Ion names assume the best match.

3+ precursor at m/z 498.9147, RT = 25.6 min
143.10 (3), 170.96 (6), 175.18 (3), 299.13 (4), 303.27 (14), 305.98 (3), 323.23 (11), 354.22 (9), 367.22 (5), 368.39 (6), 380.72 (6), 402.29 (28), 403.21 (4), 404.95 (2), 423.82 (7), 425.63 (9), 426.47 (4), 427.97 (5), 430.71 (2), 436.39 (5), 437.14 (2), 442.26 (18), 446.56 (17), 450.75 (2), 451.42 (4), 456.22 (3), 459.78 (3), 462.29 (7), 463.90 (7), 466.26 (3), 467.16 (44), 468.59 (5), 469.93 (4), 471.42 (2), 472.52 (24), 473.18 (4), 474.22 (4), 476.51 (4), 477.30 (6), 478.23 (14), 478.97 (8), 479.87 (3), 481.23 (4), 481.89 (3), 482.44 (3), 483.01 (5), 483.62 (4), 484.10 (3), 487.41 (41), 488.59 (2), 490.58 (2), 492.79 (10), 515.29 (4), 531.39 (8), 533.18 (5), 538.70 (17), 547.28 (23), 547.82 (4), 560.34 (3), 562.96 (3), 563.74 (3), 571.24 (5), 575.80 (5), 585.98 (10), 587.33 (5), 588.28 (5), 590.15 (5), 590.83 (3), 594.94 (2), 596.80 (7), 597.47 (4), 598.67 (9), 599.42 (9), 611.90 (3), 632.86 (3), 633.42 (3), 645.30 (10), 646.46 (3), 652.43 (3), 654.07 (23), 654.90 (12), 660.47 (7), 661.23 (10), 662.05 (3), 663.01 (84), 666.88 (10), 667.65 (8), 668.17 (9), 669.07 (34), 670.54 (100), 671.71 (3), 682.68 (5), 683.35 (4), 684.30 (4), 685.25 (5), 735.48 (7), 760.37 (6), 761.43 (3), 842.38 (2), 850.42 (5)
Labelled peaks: 175.18 -> y1, 303.27 -> y2, 402.29 -> y3, 531.39 -> y4, 645.30 -> y5, 323.23 -> y5^2, 760.37 -> y6, 598.67 -> y10^2, 663.01 -> y11^2, 442.26 -> y11^3, 299.13 -> b3, 735.48 -> b7, 850.42 -> b8, 425.63 -> b8^2, 547.28 -> b10^2, 661.23 -> b12^2, 654.07 -> y11-H2O^2, 403.21 -> y3 M+1, 646.46 -> y5 M+1, 761.43 -> y6 M+1
Peptide call: GIQAHEVDNEVQR, very strong
Modified residues: none | Error: +0.0 ppm | Cleavages seen: 8 of 12 | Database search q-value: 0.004 | Neutral mass: 1493.722 Da | Order not shown by the fragments: G1-I2, A4-V7

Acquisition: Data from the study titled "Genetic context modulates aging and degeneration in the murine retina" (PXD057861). Derived from Mus musculus. Sample conditions: material: retina; mixed conditions: nine mouse strains at 4, 12 and 18 months, both sexes, plus pooled carrier channel. Protease: trypsin. MS2 spectra: CID, acquired on Orbitrap Eclipse. Fragment masses are of low resolution, good to about 0.5 m/z.